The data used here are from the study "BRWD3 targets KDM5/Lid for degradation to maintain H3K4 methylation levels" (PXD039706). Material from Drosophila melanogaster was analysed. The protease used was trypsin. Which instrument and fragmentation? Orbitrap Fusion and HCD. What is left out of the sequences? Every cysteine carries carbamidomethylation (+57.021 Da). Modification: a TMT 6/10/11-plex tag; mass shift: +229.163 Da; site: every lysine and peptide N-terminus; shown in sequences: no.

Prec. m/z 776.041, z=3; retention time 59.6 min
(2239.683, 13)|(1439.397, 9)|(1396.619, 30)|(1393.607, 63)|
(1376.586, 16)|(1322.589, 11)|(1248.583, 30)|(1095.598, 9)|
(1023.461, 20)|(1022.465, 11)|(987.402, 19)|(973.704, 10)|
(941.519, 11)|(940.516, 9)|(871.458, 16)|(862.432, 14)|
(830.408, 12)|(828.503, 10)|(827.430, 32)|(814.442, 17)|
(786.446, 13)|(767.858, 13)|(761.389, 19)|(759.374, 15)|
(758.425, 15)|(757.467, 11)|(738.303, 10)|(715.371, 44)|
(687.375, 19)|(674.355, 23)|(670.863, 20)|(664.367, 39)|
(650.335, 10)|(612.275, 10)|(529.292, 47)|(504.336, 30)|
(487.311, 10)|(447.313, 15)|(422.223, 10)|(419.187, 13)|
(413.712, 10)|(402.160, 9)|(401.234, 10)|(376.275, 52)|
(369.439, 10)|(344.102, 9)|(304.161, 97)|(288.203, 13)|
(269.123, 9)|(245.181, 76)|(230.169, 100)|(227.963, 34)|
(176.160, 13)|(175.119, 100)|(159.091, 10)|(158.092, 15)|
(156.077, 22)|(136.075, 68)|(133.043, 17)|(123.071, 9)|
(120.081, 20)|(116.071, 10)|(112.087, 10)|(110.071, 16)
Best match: ITDDSTCNSYLYCQK
Posterior probability: 0.99
Modified residues: only the fixed ones
Elemental formula: C93[13C]8H158N22[15N]2O34S2
Monoisotopic mass: 2325.1023 Da
Intensity explained: 28%
Source protein: IP10546p (Dmel\CG13075, Q9VUX8)
Protein positions: 203-217
Species: Drosophila melanogaster
Stretches of unproven order: I1-D4, N8-Y10
Fragment annotation:
(2239.683, 13) ?|(1439.397, 9) ?|(1396.619, 30) ?|(1393.607, 63) ?|
(1376.586, 16) ?|(1322.589, 11) ?|(1248.583, 30) ?|(1095.598, 9) ?|
(1023.461, 20) ?|(1022.465, 11) b7+|(987.402, 19) ?|(973.704, 10) ?|
(941.519, 11) ?|(940.516, 9) y5+|(871.458, 16) ?|(862.432, 14) b6+|
(830.408, 12) ?|(828.503, 10) ?|(827.430, 32) y4+|(814.442, 17) ?|
(786.446, 13) ?|(767.858, 13) ?|(761.389, 19) b5+|(759.374, 15) ?|
(758.425, 15) ?|(757.467, 11) ?|(738.303, 10) ?|(715.371, 44) ?|
(687.375, 19) ?|(674.355, 23) b4+|(670.863, 20) ?|(664.367, 39) y3+|
(650.335, 10) ?|(612.275, 10) ?|(529.292, 47) ?|(504.336, 30) y2+|
(487.311, 10) y2-NH3+|(447.313, 15) ?|(422.223, 10) ?|(419.187, 13) ?|
(413.712, 10) ?|(402.160, 9) ?|(401.234, 10) ?|(376.275, 52) y1+|
(369.439, 10) ?|(344.102, 9) ?|(304.161, 97) ?|(288.203, 13) ?|
(269.123, 9) ?|(245.181, 76) ?|(230.169, 100) cleaved tag|(227.963, 34) ?|
(176.160, 13) ?|(175.119, 100) ?|(159.091, 10) ?|(158.092, 15) ?|
(156.077, 22) ?|(136.075, 68) imm Y|(133.043, 17) imm C(cam)|(123.071, 9) ?|
(120.081, 20) ?|(116.071, 10) ?|(112.087, 10) ?|(110.071, 16) ?